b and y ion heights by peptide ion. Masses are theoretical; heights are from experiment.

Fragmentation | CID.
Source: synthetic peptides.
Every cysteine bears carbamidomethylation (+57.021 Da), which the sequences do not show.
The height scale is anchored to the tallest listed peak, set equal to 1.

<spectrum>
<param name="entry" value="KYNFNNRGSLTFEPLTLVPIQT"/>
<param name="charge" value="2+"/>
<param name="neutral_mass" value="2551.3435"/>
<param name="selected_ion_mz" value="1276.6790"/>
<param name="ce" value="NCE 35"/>
<m_z>361.208 406.208 458.261 553.277 557.329 648.328 667.320 670.413 721.862 771.461 781.363 786.384 834.910 884.545 886.501 891.452 937.464 941.976 943.523 981.598 994.485 1000.544 1048.052 1074.078 1081.517 1096.579 1110.641 1131.100 1194.601 1212.632 1257.709 1295.649 1358.757 1442.718 1471.841 1558.873 1571.760 1615.894 1668.813 1771.995 1781.897 1882.945 1886.038 1996.029 2000.081</m_z>
<i>0.003 0.008 0.509 0.011 0.136 0.005 0.012 0.015 0.018 0.028 0.018 0.071 0.038 0.031 0.008 0.094 0.081 0.126 0.051 0.272 0.039 0.019 1.000 0.014 0.058 0.146 0.063 0.025 0.236 0.041 0.009 0.067 0.018 0.265 0.008 0.005 0.907 0.014 0.020 0.021 0.151 0.048 0.026 0.167 0.017</i>
<label>"y3" "b3" "y4" "b4" "y5" "b11^2+" "b5" "y6" "b12^2+" "y7" "b6" "b13^2+" "b14^2+" "y8" "y16^2+" "b15^2+" "b7" "b16^2+" "y17^2+" "y9" "b8" "y18^2+" "b18^2+" "y19^2+" "b9" "b19^2+" "y10" "y20^2+" "b10" "y21^2+" "y11" "b11" "y12" "b12" "y13" "y14" "b13" "y15" "b14" "y16" "b15" "b16" "y17" "b17" "y18"</label>
</spectrum>

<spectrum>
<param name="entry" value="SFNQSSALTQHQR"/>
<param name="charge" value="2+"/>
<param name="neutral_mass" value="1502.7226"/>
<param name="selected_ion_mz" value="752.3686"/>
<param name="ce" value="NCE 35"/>
<m_z>235.108 303.178 349.151 391.717 427.236 440.236 470.752 477.209 514.268 564.241 568.295 578.297 601.283 635.318 651.273 665.313 669.343 708.853 722.310 782.427 835.394 853.464 936.442 940.496 1027.528 1064.501 1155.587 1201.560 1269.629 1329.618</m_z>
<i>0.018 0.193 0.033 0.009 0.009 0.385 0.038 0.076 0.025 0.307 0.378 0.082 0.019 0.732 0.067 0.012 1.000 0.089 0.085 0.560 0.097 0.428 0.056 0.582 0.618 0.045 0.097 0.226 0.038 0.124</i>
<label>"b2" "y2" "b3" "y6^2+" "y7^2+" "y3" "y8^2+" "b4" "y9^2+" "b5" "y4" "y10^2+" "b11^2+" "y11^2+" "b6" "b12^2+" "y5" "y12^2+" "b7" "y6" "b8" "y7" "b9" "y8" "y9" "b10" "y10" "b11" "y11" "b12"</label>
</spectrum>

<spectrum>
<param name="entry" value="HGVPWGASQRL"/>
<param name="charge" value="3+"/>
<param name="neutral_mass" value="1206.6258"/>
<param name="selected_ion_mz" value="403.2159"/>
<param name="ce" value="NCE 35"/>
<m_z>132.102 195.088 196.108 208.634 252.150 287.669 288.203 289.148 294.156 316.180 317.658 353.177 391.209 409.219 416.262 457.746 460.722 503.294 507.280 535.791 538.773 574.331 577.288 631.352 634.310 705.347 792.379 817.432 914.484</m_z>
<i>0.026 0.019 0.013 0.009 0.177 0.382 0.382 1.000 0.122 0.336 0.292 0.923 0.535 0.005 0.423 0.050 0.038 0.826 0.016 0.020 0.231 0.154 0.498 0.211 0.583 0.133 0.010 0.001 0.001</i>
<label>"y1" "b2" "b4^2+" "y3^2+" "y4^2+" "y5^2+" "y2" "b5^2+" "b3" "y6^2+" "b6^2+" "b7^2+" "b4" "y7^2+" "y3" "y8^2+" "b9^2+" "y4" "y9^2+" "y10^2+" "b10^2+" "y5" "b5" "y6" "b6" "b7" "b8" "y7" "y8"</label>
</spectrum>

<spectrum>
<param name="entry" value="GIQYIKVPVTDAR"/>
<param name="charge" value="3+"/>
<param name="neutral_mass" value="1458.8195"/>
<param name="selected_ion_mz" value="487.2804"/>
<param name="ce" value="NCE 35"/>
<m_z>171.113 175.119 231.619 246.156 281.153 299.171 329.680 352.211 361.183 379.214 401.745 443.261 450.271 462.231 462.235 499.803 499.805 550.329 561.299 575.319 581.335 607.843 645.364 658.352 701.906 703.414 757.420 802.482 885.515 899.535 998.599 998.603</m_z>
<i>0.092 0.007 0.018 0.153 0.002 0.168 1.000 0.108 0.029 0.071 0.207 0.130 0.131 0.249 0.249 0.213 0.213 0.031 0.051 0.081 0.616 0.050 0.760 0.305 0.007 0.062 0.021 0.433 0.003 0.001 0.012 0.012</i>
<label>"b2" "y1" "y4^2+" "y2" "y5^2+" "b3" "y6^2+" "b6^2+" "y3" "y7^2+" "b7^2+" "y8^2+" "b8^2+" "y4" "b4" "y9^2+" "b9^2+" "b10^2+" "y5" "b5" "y10^2+" "b11^2+" "y11^2+" "y6" "y12^2+" "b6" "y7" "b7" "y8" "b8" "y9" "b9"</label>
</spectrum>

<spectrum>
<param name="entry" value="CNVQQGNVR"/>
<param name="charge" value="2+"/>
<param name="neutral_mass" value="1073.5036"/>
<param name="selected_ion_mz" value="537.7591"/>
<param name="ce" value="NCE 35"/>
<m_z>175.119 223.130 274.187 275.081 287.159 351.188 374.149 388.230 400.722 445.252 457.744 502.208 573.310 630.266 687.288 701.369 800.437 801.331 900.399 914.480</m_z>
<i>0.153 0.010 0.187 0.515 0.002 0.030 0.698 0.098 0.086 0.934 0.025 0.432 0.816 0.242 0.059 1.000 0.527 0.294 0.136 0.025</i>
<label>"y1" "y4^2+" "y2" "b2" "y5^2+" "y6^2+" "b3" "y3" "y7^2+" "y4" "y8^2+" "b4" "y5" "b5" "b6" "y6" "y7" "b7" "b8" "y8"</label>
</spectrum>

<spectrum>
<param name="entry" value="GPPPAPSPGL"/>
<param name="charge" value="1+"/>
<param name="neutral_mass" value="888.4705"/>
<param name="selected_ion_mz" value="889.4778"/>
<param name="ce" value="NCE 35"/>
<m_z>252.134 286.176 349.187 373.208 420.224 470.261 517.277 541.298 604.309 638.351 701.362 735.404 758.383 832.456</m_z>
<i>0.002 0.132 0.010 0.011 0.112 0.184 0.026 0.019 0.215 0.052 0.013 1.000 0.051 0.045</i>
<label>"b3" "y3" "b4" "y4" "b5" "y5" "b6" "y6" "b7" "y7" "b8" "y8" "b9" "y9"</label>
</spectrum>

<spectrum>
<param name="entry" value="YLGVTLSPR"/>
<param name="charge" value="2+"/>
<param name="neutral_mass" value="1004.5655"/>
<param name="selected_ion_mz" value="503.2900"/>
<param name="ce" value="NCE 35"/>
<m_z>175.119 236.648 272.172 277.155 287.171 334.176 359.204 365.216 421.758 433.245 472.288 534.292 573.336 647.376 672.404 729.425 734.408 831.461 842.509</m_z>
<i>0.016 0.001 0.076 0.312 0.004 0.118 0.254 0.006 0.019 0.397 0.238 0.096 0.999 0.125 0.068 1.000 0.038 0.006 0.024</i>
<label>"y1" "y4^2+" "y2" "b2" "y5^2+" "b3" "y3" "y7^2+" "y8^2+" "b4" "y4" "b5" "y5" "b6" "y6" "y7" "b7" "b8" "y8"</label>
</spectrum>

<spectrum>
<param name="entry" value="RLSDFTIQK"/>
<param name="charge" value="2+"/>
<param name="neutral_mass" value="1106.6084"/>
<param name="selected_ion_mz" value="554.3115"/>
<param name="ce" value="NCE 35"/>
<m_z>245.155 270.192 275.171 310.164 357.224 360.687 376.203 388.255 417.229 419.719 472.251 476.261 481.259 489.303 619.320 636.372 720.367 751.398 833.452 838.430 951.515 961.510</m_z>
<i>0.007 0.019 0.171 0.010 0.019 0.036 0.004 0.099 0.027 0.003 0.880 0.018 0.048 0.084 0.147 0.588 0.412 0.026 1.000 0.013 0.031 0.604</i>
<label>"y4^2+" "b2" "y2" "b5^2+" "b3" "b6^2+" "y6^2+" "y3" "b7^2+" "y7^2+" "b4" "y8^2+" "b8^2+" "y4" "b5" "y5" "b6" "y6" "b7" "y7" "y8" "b8"</label>
</spectrum>

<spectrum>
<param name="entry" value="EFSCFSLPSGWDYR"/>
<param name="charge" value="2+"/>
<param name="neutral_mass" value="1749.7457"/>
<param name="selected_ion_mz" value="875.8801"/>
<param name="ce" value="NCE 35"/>
<m_z>277.118 338.182 364.150 453.209 497.243 524.181 540.759 614.293 639.289 671.249 694.309 696.310 737.825 758.281 783.342 811.359 880.395 968.418 993.479 1055.450 1080.511 1112.472 1227.579 1298.551 1387.610 1413.578 1474.642 1576.641 1621.710</m_z>
<i>0.009 0.279 0.011 0.096 0.018 0.020 0.002 0.004 0.045 0.059 0.033 0.101 0.091 0.054 0.083 0.048 1.000 0.014 0.288 0.018 0.379 0.014 0.132 0.044 0.033 0.047 0.030 0.015 0.001</i>
<label>"b2" "y2" "b3" "y3" "y8^2+" "b4" "y9^2+" "y10^2+" "y4" "b5" "y11^2+" "y5" "y12^2+" "b6" "y6" "y13^2+" "y7" "b8" "y8" "b9" "y9" "b10" "y10" "b11" "y11" "b12" "y12" "b13" "y13"</label>
</spectrum>

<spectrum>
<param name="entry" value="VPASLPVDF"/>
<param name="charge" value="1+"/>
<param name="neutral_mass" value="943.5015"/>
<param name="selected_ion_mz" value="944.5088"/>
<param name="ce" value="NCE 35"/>
<m_z>268.166 281.113 355.198 380.182 468.282 477.234 565.334 590.318 664.403 677.350 748.388 779.430 845.440</m_z>
<i>0.004 0.020 0.024 0.012 0.537 1.000 0.051 0.127 0.147 0.038 0.017 0.574 0.142</i>
<label>"b3" "y2" "b4" "y3" "b5" "y4" "b6" "y5" "b7" "y6" "y7" "b8" "y8"</label>
</spectrum>

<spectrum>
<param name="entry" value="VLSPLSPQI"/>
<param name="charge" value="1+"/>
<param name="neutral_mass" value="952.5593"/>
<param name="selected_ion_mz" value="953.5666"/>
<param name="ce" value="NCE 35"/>
<m_z>300.192 357.213 397.245 444.245 510.329 557.329 597.361 654.382 694.413 741.414 822.472 854.498</m_z>
<i>0.004 0.465 0.008 0.173 0.022 0.006 0.410 1.000 0.022 0.534 0.148 0.005</i>
<label>"b3" "y3" "b4" "y4" "b5" "y5" "b6" "y6" "b7" "y7" "b8" "y8"</label>
</spectrum>